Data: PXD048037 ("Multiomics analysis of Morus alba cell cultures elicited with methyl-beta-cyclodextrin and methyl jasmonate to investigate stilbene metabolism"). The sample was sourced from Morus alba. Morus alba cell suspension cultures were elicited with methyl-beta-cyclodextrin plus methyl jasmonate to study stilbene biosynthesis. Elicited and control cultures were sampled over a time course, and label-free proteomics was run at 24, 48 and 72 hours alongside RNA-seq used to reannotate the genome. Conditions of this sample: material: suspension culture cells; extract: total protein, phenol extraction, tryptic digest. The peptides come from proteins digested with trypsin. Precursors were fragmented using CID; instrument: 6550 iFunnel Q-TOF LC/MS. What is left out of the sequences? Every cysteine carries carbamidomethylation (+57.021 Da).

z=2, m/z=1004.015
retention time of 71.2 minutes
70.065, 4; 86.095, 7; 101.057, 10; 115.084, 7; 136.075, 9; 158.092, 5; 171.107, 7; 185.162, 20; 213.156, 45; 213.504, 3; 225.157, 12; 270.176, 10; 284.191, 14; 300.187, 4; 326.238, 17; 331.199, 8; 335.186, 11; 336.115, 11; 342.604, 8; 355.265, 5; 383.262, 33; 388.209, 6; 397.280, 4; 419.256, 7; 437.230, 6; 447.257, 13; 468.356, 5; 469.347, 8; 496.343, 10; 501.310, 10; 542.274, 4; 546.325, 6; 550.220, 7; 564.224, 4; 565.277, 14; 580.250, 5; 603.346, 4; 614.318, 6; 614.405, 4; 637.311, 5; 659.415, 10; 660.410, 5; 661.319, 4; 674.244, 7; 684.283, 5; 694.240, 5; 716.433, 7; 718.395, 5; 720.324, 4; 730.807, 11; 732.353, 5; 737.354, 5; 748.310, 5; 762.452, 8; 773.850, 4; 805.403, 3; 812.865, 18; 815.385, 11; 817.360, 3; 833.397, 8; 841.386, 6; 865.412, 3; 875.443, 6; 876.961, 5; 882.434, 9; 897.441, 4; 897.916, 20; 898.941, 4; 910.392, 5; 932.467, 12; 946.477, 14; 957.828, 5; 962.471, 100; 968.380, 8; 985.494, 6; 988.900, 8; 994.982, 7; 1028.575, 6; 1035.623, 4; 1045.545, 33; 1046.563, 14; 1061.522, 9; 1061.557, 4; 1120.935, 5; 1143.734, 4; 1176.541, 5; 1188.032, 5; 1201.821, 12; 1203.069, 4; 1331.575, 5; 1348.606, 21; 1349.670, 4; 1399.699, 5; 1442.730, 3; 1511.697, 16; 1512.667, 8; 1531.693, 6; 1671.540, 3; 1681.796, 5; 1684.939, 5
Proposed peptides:
  IVIGLYGDDVPQTAENFR | confident
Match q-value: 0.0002
Measured neutral mass: 2006.015 Da
Identified fragments: {"Imm-P": 70.065, "Imm-L/I": 86.095, "Imm-Y": 136.075, "y1-NH3": 158.092, "a2": 185.162, "b2": 213.156, "VIG internal": 270.176, "b3": 326.238, "YGD internal": 336.115, "a4": 355.265, "b4": 383.262, "IGLY internal": 447.257, "b5": 496.343, "y4": 565.277, "b6": 659.415, "b7": 716.433, "y6-NH3": 720.324, "y6": 737.354, "y14++": 812.865, "y15++": 841.386, "y7": 865.412, "y16++": 897.916, "b9": 946.477, "y8": 962.471, "precursor-H2O++": 994.982, "b10": 1045.545, "y9": 1061.522, "y10": 1176.541, "y12-NH3": 1331.575, "y12": 1348.606, "b14": 1442.730, "y13": 1511.697, "y15": 1681.796}